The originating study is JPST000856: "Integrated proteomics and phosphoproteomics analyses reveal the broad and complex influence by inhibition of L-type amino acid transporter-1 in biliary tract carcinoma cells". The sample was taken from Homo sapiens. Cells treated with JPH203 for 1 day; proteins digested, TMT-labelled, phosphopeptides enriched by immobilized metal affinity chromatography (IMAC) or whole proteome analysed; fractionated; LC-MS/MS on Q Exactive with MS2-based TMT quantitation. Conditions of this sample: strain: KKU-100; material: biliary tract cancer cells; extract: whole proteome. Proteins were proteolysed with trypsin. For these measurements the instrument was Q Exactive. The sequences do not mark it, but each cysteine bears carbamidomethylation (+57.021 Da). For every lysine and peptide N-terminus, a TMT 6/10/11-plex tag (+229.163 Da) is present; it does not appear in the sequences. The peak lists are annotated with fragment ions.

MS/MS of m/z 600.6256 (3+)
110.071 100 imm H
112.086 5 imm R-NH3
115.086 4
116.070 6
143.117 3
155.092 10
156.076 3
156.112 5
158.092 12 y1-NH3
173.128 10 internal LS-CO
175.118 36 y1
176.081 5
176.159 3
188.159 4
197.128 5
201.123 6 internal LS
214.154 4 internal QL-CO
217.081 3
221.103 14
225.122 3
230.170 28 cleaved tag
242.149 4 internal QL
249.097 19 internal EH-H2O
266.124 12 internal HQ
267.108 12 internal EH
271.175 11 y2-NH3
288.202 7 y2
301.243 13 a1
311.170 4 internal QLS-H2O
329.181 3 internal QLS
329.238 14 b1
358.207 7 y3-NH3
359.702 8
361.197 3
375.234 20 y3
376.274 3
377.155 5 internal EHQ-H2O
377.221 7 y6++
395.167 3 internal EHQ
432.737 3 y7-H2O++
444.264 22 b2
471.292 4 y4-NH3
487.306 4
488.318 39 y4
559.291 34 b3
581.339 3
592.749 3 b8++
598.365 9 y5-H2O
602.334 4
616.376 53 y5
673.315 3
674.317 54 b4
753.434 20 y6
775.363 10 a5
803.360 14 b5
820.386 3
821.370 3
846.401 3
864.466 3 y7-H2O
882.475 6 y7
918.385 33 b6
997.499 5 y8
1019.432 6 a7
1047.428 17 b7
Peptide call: VDN(deam)DEN(deam)EHQLSLR
Match probability: 0.99
Calculated mass: 1798.8536 Da
Precursor error: +0.7 ppm
Share of listed intensity explained: 87%
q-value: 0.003
Source protein: Nucleophosmin (NPM1, P06748)
Position in protein: 33-45
Species: Homo sapiens
Precursor neutral mass: 1798.855 Da